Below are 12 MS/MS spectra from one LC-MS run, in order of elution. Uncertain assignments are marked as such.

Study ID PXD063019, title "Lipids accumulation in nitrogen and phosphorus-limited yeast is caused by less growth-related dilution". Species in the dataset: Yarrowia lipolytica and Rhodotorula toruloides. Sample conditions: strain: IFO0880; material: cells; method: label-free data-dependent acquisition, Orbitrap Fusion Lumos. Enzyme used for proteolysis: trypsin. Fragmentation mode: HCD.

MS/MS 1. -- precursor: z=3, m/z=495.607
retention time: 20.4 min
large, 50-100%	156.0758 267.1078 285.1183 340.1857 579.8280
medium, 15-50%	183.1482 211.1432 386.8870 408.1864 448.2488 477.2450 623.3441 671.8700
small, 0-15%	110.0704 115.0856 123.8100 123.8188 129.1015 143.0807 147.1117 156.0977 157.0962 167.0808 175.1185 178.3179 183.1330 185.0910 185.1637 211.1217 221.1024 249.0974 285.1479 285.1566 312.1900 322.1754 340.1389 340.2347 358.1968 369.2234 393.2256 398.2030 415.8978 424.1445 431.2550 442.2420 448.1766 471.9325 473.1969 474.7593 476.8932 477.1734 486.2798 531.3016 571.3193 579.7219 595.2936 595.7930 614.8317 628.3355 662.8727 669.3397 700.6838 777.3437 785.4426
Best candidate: AAPSPLAQSHRPPR (prob. 0.99)
Calculated mass: 1483.8008 Da; Explained intensity: 28%; Measured neutral mass: 1483.799 Da
Peak identities: 110.07 = immonium H; 115.09 = a2; 143.08 = b2; 175.12 = y1; 369.22 = y3; 415.90 = y11^3; 448.25 = y12^3; 474.76 = y8^2; 531.30 = y9^2; 571.32 = y10-NH3^2; 579.83 = y10^2; 614.83 = y11-NH3^2; 623.34 = y11^2; 671.87 = y12^2

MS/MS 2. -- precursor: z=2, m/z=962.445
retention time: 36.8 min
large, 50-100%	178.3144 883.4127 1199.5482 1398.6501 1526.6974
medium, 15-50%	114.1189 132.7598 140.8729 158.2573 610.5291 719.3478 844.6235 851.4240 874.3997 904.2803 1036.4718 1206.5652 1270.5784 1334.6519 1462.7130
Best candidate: ASPAAGAGAAYTDTPVSNM[+15.9949]R (prob. 0.90)
Calculated mass: 1922.8792 Da; Explained intensity: 56%; Measured neutral mass: 1922.875 Da
Peak identities: 719.35 = y6; 874.40 = y18-H2O^2; 883.41 = y18^2; 1036.47 = y9; 1199.55 = y10; 1270.58 = y11; 1398.65 = y13; 1526.70 = y15

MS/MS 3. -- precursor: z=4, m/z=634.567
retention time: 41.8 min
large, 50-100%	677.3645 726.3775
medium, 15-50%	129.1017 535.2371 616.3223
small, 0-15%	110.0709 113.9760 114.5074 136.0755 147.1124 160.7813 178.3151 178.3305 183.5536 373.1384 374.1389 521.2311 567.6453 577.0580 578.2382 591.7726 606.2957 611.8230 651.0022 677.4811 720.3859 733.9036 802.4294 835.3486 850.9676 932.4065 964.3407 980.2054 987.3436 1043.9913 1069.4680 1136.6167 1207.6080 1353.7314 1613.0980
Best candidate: DDKPESYPHIPLNRPGTAEEAAK (prob. 0.90)
Calculated mass: 2534.2401 Da; Explained intensity: 73%; Measured neutral mass: 2534.239 Da
Peak identities: 110.07 = immonium H; 129.10 = y1-H2O; 136.08 = immonium Y; 147.11 = y1; 535.24 = b9^2; 567.65 = y16^3; 577.06 = y21^4; 591.77 = b10^2; 606.30 = b16^3; 651.00 = y18^3; 677.36 = y13^2; 726.38 = y20^3; 733.90 = y14^2; 802.43 = y15^2; 835.35 = b7; 850.97 = y16^2; 932.41 = b8; 1069.47 = b9; 1353.73 = y13

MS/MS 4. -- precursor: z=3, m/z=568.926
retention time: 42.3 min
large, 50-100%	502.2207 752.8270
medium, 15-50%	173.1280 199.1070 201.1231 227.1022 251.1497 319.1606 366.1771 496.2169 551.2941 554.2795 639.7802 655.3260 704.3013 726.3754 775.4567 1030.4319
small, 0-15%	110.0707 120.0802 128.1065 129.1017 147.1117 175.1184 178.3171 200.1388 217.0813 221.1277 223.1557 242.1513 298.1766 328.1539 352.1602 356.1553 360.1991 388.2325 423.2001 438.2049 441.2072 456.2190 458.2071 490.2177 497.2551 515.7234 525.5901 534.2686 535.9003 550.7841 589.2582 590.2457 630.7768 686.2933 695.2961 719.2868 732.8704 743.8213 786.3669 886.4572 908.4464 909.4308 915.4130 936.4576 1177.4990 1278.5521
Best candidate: VTPETFDEMTGHGQR (prob. 0.99)
Calculated mass: 1703.7573 Da; Explained intensity: 67%; Measured neutral mass: 1703.756 Da
Peak identities: 110.07 = immonium H; 120.08 = immonium F; 173.13 = a2; 175.12 = y1; 199.11 = internal TP; 201.12 = b2; 227.10 = internal PE; 298.18 = b3; 319.16 = y6-H2O^2; 360.20 = y3; 458.21 = y8^2; 497.26 = y4; 502.22 = y13^3; 515.72 = y9^2; 535.90 = y14^3; 554.28 = y5; 589.26 = y10^2; 590.25 = internal PETFD; 630.78 = y11-H2O^2; 639.78 = y11^2; 655.33 = y6; 695.30 = y12-H2O^2; 704.30 = y12^2; 719.29 = internal PETFDE; 743.82 = y13-H2O^2; 752.83 = y13^2; 786.37 = y7; 915.41 = y8; 1030.43 = y9; 1177.50 = y10; 1278.55 = y11

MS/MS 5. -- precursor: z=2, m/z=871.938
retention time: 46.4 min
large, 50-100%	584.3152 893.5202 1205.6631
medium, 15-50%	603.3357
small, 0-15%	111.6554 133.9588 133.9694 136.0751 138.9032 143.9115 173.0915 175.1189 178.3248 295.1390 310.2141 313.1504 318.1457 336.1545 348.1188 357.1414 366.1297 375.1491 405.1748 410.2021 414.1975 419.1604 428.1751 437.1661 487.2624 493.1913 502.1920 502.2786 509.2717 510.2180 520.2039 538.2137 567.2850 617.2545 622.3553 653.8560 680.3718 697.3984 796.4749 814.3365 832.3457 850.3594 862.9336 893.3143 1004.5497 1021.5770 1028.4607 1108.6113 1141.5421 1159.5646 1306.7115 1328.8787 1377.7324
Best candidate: DSYATPSQPVLPPSQR (prob. 0.99)
Calculated mass: 1741.8635 Da; Explained intensity: 93%; Measured neutral mass: 1741.861 Da
Peak identities: 136.08 = immonium Y; 173.09 = internal AT; 175.12 = y1; 295.14 = internal PSQ-H2O; 310.21 = internal PVL; 313.15 = internal PSQ; 318.15 = internal YAT-H2O; 336.15 = internal YAT; 348.12 = b3-H2O; 366.13 = b3; 410.20 = internal PSQP; 414.20 = internal TPSQ; 419.16 = b4-H2O; 437.17 = b4; 487.26 = y4; 509.27 = internal PSQPV; 510.22 = a5; 520.20 = b5-H2O; 538.21 = b5; 567.29 = y5-NH3; 584.32 = y5; 603.34 = y11^2; 617.25 = b6-H2O; 622.36 = internal PSQPVL; 653.86 = y12^2; 680.37 = y6-NH3; 697.40 = y6; 796.47 = y7; 832.35 = b8-H2O; 850.36 = b8; 862.93 = prec-H2O^2; 893.52 = y8; 1004.55 = y9-NH3; 1021.58 = y9; 1028.46 = b10-H2O; 1108.61 = y10; 1141.54 = b11-H2O; 1159.56 = b11; 1205.66 = y11; 1306.71 = y12

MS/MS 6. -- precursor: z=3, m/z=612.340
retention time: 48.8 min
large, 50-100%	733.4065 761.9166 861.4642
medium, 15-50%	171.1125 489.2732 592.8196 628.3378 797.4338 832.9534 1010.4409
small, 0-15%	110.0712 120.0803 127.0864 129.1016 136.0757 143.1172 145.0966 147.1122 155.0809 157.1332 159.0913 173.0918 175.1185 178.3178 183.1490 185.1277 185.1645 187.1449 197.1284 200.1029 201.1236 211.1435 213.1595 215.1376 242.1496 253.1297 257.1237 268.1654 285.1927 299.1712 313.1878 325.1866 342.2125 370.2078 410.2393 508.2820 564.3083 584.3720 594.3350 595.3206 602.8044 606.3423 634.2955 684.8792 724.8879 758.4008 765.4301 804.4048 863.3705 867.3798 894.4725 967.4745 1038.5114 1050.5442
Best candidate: IGAAGPLAGGGVRPVGGMAAR (prob. 0.99)
Calculated mass: 1833.9996 Da; Explained intensity: 75%; Measured neutral mass: 1833.998 Da
Peak identities: 127.09 = internal GP-CO; 143.12 = a2; 155.08 = internal GP; 157.13 = internal LA-CO; 171.11 = b2; 175.12 = y1; 183.15 = internal PL-CO; 185.13 = internal LA; 197.13 = internal PV; 200.10 = internal GAA; 211.14 = internal PL; 242.15 = b3; 253.13 = y5^2; 257.12 = internal GAAG; 268.17 = internal GPL; 285.19 = a4; 299.17 = internal LAGG; 313.19 = b4; 342.21 = a5; 370.21 = b5; 564.31 = y12^2; 592.82 = y13^2; 606.34 = prec-H2O^3; 628.34 = y14^2; 684.88 = y15^2; 724.89 = y16-NH3^2; 733.41 = y16^2; 758.40 = y8; 761.92 = y17^2; 765.43 = b10; 797.43 = y18^2; 832.95 = y19^2; 861.46 = y20^2

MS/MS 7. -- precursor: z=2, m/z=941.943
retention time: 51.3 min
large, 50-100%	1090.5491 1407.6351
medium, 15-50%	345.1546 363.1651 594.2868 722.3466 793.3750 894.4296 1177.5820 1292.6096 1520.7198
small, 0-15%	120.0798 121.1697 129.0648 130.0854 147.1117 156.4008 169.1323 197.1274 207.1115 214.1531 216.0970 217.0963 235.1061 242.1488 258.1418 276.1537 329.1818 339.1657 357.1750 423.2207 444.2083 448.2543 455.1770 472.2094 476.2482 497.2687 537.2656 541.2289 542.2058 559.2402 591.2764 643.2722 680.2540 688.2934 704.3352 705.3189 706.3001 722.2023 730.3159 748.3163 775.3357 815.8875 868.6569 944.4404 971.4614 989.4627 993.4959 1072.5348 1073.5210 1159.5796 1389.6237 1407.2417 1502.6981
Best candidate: FSQIDDSPVTAQGNFEK (prob. 0.99)
Calculated mass: 1881.8745 Da; Explained intensity: 90%; Measured neutral mass: 1881.871 Da
Peak identities: 120.08 = immonium F; 130.09 = y1-NH3; 147.11 = y1; 169.13 = internal PV-CO; 197.13 = internal PV; 207.11 = a2; 214.15 = internal QI-CO; 216.10 = internal SQ; 217.10 = b2-H2O; 235.11 = b2; 242.15 = internal QI; 258.14 = y2-H2O; 276.15 = y2; 329.18 = internal SQI; 345.15 = b3-H2O; 357.18 = internal QID; 363.17 = b3; 423.22 = y3; 444.21 = internal SQID; 448.25 = a4; 476.25 = b4; 497.27 = internal PVTAQ; 537.27 = y4; 591.28 = b5; 594.29 = y5; 688.29 = b6-H2O; 705.32 = y6-NH3; 706.30 = b6; 722.35 = y6; 793.38 = y7; 815.89 = y15-H2O^2; 894.43 = y8; 989.46 = b9; 993.50 = y9; 1072.53 = y10-H2O; 1073.52 = y10-NH3; 1090.55 = y10; 1159.58 = y11-H2O; 1177.58 = y11; 1292.61 = y12; 1389.62 = y13-H2O; 1407.64 = y13; 1502.70 = y14-H2O; 1520.72 = y14

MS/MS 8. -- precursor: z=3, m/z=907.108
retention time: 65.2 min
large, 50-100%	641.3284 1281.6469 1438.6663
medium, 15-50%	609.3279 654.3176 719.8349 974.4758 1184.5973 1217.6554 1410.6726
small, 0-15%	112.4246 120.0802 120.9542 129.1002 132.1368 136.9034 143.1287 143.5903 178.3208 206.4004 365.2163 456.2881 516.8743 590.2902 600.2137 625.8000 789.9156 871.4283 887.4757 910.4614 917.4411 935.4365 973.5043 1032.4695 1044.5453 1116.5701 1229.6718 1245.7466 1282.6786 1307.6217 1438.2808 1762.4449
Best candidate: GGAGGRPGGMPGLGGAGMPPLGPGGM[+15.9949]PDLSK (prob. 0.60)
Measured neutral mass: 2718.302 Da
Peak identities: 365.22 = internal PPLG; 590.29 = b15^2; 609.33 = y13-CH4SO^2; 625.80 = b16^2; 641.33 = y13^2; 654.32 = b17^2; 719.83 = b18^2; 910.46 = y10-CH4SO; 917.44 = y9; 974.48 = y10; 1184.60 = y12; 1217.66 = y13-CH4SO; 1281.65 = y13; 1307.62 = b17; 1410.67 = a18; 1438.67 = b18

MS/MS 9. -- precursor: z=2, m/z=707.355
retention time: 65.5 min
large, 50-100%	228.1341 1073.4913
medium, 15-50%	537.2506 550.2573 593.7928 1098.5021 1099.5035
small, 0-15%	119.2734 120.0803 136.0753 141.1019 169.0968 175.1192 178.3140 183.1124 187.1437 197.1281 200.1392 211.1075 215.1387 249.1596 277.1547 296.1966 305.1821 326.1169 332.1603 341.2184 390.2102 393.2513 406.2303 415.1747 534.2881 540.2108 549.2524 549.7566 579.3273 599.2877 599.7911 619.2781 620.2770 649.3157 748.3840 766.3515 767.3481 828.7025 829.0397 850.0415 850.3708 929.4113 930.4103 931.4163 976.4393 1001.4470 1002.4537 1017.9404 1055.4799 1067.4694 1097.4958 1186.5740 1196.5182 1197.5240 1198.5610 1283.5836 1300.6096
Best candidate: INLPC[+125.0477]VDQTTGK (prob. 0.99)
Calculated mass: 1412.6970 Da; Explained intensity: 59%; Measured neutral mass: 1412.695 Da
Peak identities: 200.14 = a2; 211.11 = b2-NH3; 228.13 = b2; 305.18 = y3; 326.12 = internal PC[+125.0477]; 341.22 = b3; 406.23 = y4; 534.29 = y5; 537.25 = y9^2; 540.21 = internal PC[+125.0477]VD; 593.79 = y10^2; 649.32 = y6; 748.38 = y7; 976.44 = y8; 1055.48 = y9-H2O; 1073.49 = y9; 1186.57 = y10; 1283.58 = y11-NH3; 1300.61 = y11

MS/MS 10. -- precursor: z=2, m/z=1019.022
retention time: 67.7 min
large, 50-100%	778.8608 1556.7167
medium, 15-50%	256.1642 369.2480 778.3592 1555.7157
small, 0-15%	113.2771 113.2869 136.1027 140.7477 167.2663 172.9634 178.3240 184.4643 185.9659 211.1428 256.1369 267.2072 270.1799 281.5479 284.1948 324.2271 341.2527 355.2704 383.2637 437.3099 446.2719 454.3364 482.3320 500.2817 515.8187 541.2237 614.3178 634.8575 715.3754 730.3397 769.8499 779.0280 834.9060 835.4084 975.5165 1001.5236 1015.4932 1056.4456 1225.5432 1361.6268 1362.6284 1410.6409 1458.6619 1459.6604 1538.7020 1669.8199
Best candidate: GVVLLPPSSGDGGWTNPAGQK (prob. 0.90)
Calculated mass: 2036.0327 Da; Explained intensity: 42%; Measured neutral mass: 2036.029 Da
Peak identities: 256.16 = b3; 324.23 = internal LLP; 341.25 = a4; 369.25 = b4; 454.34 = a5; 482.33 = b5; 500.28 = y5; 541.22 = internal PPSSGD; 614.32 = y6; 715.38 = y7; 769.85 = y16-NH3^2; 778.36 = y16^2; 834.91 = y17^2; 1015.49 = y10; 1361.63 = y14; 1362.63 = y14 isotope; 1458.66 = y15; 1459.66 = y15 isotope; 1538.70 = y16-NH3; 1555.72 = y16

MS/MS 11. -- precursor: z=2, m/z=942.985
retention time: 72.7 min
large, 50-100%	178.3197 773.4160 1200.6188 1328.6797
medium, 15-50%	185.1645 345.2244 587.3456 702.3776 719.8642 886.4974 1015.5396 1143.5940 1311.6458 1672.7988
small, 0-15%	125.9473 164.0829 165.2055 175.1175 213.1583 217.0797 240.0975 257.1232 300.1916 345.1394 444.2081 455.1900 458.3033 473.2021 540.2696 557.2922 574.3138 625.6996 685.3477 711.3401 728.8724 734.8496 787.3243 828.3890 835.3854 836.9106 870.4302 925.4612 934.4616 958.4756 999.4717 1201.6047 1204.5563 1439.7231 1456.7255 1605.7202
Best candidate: VISEQQGQELADELGLR (prob. 0.99)
Calculated mass: 1883.9589 Da; Explained intensity: 81%; Measured neutral mass: 1883.955 Da
Peak identities: 175.12 = y1; 185.16 = a2; 213.16 = b2; 217.08 = internal SE; 257.12 = internal QQ; 300.19 = b3; 345.14 = internal SEQ; 345.22 = y3; 458.30 = y4; 540.27 = b5-NH3; 557.29 = b5; 587.35 = y5; 685.35 = b6; 702.38 = y6; 719.86 = y13-H2O^2; 728.87 = y13^2; 773.42 = y7; 828.39 = y15-NH3^2; 836.91 = y15^2; 870.43 = b8; 886.50 = y8; 934.46 = prec-NH3^2; 999.47 = b9; 1015.54 = y9; 1143.59 = y10; 1200.62 = y11; 1311.65 = y12-NH3; 1328.68 = y12; 1439.72 = y13-NH3; 1456.73 = y13; 1672.80 = y15

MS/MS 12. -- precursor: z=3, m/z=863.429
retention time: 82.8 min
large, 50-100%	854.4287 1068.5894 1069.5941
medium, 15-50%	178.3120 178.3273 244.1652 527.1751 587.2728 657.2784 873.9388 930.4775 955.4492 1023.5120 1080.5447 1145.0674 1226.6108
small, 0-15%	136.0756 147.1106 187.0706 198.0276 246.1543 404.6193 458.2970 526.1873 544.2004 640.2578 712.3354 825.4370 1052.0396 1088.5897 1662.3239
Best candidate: EGIEGGWIVNLGHGITPGVDPEDAR (prob. 0.90)
Calculated mass: 2587.2667 Da; Explained intensity: 32%; Measured neutral mass: 2587.265 Da
Peak identities: 187.07 = b2; 246.15 = y2; 587.27 = y5; 873.94 = y17^2; 930.48 = y18^2; 955.45 = y9; 1023.51 = y19^2; 1052.04 = y20^2; 1080.54 = y21^2; 1145.07 = y22^2; 1226.61 = y12